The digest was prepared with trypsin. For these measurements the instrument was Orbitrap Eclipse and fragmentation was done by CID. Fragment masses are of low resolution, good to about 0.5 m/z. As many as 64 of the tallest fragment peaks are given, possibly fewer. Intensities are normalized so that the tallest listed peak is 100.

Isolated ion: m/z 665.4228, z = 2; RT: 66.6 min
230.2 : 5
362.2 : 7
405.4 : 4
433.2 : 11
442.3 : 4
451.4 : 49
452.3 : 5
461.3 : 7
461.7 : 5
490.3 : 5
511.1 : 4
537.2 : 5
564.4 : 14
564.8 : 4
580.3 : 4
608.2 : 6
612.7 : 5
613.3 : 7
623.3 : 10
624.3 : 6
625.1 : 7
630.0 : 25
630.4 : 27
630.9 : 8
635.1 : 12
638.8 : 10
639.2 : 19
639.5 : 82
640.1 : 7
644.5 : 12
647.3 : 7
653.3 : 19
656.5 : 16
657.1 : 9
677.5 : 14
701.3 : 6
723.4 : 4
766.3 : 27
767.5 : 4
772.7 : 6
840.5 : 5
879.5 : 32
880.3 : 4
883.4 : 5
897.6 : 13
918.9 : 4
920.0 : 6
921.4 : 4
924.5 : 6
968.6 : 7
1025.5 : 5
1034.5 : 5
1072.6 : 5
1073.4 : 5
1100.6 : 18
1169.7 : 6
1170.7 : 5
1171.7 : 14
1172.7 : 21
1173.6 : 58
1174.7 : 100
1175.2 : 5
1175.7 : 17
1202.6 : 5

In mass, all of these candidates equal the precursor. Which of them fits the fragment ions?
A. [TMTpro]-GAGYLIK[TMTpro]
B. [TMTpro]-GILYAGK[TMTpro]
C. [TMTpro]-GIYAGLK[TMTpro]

A. Matched b and y fragment ions: 12 for A, 4 for B and 7 for C.

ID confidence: 99%
Identified fragments:
362.2  b1
405.4  a2
433.2  b2
451.4  y1
452.3  y1 iso1
490.3  b3
564.4  y2
653.3  b4
656.5  precursor-H2O^2+
677.5  y3
766.3  b5
767.5  b5 iso1
840.5  y4
879.5  b6
880.3  b6 iso1
897.6  y5
968.6  y6